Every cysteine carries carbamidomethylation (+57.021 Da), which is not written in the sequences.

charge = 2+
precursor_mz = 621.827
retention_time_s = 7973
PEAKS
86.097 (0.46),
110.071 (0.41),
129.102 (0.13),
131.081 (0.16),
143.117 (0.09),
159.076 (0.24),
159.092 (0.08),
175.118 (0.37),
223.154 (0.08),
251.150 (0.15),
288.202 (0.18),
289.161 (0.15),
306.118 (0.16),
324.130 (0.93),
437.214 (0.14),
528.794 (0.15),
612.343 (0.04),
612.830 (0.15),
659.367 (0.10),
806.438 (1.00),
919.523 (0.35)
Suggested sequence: ADHIFIEELR (high)
Mods: none
Monoisotopic mass: 1241.6404 Da
Intensity explained: 85%
Protein match: GMP synthase [glutamine-hydrolyzing] (guaA, Q88P21)
Organism: Pseudomonas putida
Precursor neutral mass: 1241.639 Da
Order taken from the database: A1-D2, I6-E8
Fragment ions:
mz,ion
86.10,imm(L/I)
110.07,imm(H)
159.08,a2
175.12,y1
223.15,HI-28 internal
251.15,HI internal
288.20,y2
306.12,b3-18
324.13,b3
437.21,b4
528.79,y8(2+)
659.37,y5
806.44,y6
919.52,y7

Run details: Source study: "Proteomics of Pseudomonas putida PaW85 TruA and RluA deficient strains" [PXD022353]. Species: Pseudomonas putida KT2440. Conditions of this sample: strain: PaW85 (KT2440 isogenic); material: whole cells; genotype: wild type; medium: M9 glucose + casamino acids; time: mid-log phase. The protein sample was treated with trypsin for digestion. MS used: LTQ Orbitrap XL.